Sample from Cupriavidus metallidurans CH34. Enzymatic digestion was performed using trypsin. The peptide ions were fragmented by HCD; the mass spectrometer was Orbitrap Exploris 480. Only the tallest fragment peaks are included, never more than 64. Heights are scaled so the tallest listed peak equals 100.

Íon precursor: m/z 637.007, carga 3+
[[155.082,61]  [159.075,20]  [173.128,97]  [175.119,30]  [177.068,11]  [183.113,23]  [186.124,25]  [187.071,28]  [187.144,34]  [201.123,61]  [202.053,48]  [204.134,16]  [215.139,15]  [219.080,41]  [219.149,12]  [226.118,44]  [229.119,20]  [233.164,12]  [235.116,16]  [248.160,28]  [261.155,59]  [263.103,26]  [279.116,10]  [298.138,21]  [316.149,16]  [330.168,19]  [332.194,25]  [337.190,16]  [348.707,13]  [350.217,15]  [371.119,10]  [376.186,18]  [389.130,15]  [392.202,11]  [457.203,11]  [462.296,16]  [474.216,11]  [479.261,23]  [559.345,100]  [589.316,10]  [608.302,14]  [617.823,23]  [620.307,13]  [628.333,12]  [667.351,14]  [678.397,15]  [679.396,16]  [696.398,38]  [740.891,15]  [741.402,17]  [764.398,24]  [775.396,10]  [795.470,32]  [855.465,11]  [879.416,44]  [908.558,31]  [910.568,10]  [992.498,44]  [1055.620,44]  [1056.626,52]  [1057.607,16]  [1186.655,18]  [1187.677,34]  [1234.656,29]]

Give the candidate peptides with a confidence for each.
VTLDFVGK[Carbamidomethyl]IDGVEFAGGK (prob. 90%)

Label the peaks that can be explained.
173.13  a2
183.11  b2-H2O
186.12  y2-H2O
201.12  b2
204.13  y2
261.16  y3
330.17  int. TLD
332.19  y4
376.19  int. LDF
479.26  y5
589.32  y11 2+
608.30  y6
617.82  y12 2+
667.35  y13 2+
740.89  y14 2+
764.40  y8
879.42  y9
992.50  y10
1234.66  y12

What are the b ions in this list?
b2.

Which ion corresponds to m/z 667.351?
At m/z 667.351: y13 2+, corresponding to the last 13 residues (VGKIDGVEFAGGK), charge 2+.

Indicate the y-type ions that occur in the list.
y2, y3, y4, y5, y6, y8, y9, y10, y11, y12, y13 and y14.